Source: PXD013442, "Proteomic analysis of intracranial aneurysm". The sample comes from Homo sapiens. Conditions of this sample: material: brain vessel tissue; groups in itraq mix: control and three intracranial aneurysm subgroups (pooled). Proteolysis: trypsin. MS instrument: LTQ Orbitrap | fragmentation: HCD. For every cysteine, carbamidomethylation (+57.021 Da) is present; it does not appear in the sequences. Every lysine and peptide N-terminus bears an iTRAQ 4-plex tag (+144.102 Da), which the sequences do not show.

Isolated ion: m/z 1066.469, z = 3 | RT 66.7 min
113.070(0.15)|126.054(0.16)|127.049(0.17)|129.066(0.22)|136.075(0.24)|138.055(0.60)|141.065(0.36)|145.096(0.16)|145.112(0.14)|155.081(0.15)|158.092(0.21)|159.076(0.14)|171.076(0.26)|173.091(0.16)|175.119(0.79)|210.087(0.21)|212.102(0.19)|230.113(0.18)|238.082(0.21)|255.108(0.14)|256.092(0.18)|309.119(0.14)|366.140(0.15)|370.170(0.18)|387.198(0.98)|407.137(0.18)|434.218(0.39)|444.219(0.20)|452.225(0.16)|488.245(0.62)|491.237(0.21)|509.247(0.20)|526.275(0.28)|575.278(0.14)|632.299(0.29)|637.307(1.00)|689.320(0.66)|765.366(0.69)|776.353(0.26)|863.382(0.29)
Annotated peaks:
m/z 136.075: imm(Y)
m/z 141.065: int GT-H2O
m/z 145.096: int TA-CO
m/z 155.081: int TA-H2O
m/z 158.092: y1-NH3+
m/z 159.076: int GT
m/z 173.091: int TA
m/z 175.119: y1+
m/z 212.102: int TQ-H2O
m/z 230.113: int TQ
m/z 370.170: y3-NH3+
m/z 387.198: y3+
m/z 434.218: b3-H2O+
m/z 452.225: b3+
m/z 488.245: y4+
m/z 491.237: b4-H2O+
m/z 509.247: b4+
m/z 575.278: y5+
m/z 632.299: y6+
m/z 637.307: b5+
m/z 689.320: y7+
m/z 765.366: b6+
m/z 776.353: y8+
m/z 863.382: y9+
Sequences that fit:
#1 YGSGQQCCYTADGTQLLTADSSGGSTPDR [90%]
Calculated monoisotopic mass: 3196.3795 Da
Bonds covered: 12 of 28
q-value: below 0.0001
Taxon: Homo sapiens
Measured neutral mass: 3196.385 Da